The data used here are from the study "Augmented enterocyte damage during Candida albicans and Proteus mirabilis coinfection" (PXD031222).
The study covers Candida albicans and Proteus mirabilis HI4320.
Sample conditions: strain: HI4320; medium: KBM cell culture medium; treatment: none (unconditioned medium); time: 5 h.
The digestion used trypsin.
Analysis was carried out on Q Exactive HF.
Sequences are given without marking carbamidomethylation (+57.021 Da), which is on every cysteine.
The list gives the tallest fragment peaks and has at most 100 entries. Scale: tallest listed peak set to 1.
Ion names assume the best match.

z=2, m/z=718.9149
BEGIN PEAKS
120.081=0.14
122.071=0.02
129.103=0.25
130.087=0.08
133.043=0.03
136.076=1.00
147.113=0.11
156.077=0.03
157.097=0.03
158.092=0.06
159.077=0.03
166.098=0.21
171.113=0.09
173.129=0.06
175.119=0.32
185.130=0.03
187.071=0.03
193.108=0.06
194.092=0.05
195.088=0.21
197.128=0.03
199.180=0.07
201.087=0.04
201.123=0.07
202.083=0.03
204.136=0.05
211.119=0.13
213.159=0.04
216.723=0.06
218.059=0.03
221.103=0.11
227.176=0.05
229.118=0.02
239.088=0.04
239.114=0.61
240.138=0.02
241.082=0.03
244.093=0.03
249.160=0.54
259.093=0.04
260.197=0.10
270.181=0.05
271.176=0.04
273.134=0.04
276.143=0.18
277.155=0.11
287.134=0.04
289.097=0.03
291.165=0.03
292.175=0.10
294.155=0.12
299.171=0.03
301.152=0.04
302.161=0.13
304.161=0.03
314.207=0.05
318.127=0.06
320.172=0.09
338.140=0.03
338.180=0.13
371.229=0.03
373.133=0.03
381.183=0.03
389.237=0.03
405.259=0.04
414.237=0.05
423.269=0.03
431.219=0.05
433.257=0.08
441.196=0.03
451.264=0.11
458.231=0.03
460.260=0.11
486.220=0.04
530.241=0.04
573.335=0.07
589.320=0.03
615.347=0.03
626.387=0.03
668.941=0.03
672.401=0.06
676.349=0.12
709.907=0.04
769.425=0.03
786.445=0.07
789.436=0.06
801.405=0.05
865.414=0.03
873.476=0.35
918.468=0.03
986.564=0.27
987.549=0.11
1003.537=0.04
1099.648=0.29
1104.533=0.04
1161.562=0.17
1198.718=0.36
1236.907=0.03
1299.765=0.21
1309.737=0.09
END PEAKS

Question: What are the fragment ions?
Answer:
y1 +R	175.119
y2 +E	304.161
y5 +IGV	573.335
y6 +V	672.401
y7 +N	786.445
y8 +S	873.476
y9 +I	986.564
y10 +L	1099.648
y11 +V	1198.718
y12 +T	1299.765
b2 +HT	239.114
b3 +V	338.180
b4 +L	451.264
y1-NH3	158.092
y2-NH3	287.134
y7-NH3	769.425
b2-H2O	221.103
b3-H2O	320.172
b4-H2O	433.257
a2	211.119
a4	423.269
precursor-H2O++	709.907
internal VIG	270.181
internal SNV	301.152
internal TVL	314.207
internal ISNV	414.237

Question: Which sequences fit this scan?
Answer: HTVLISNVIGVER (high, 99%)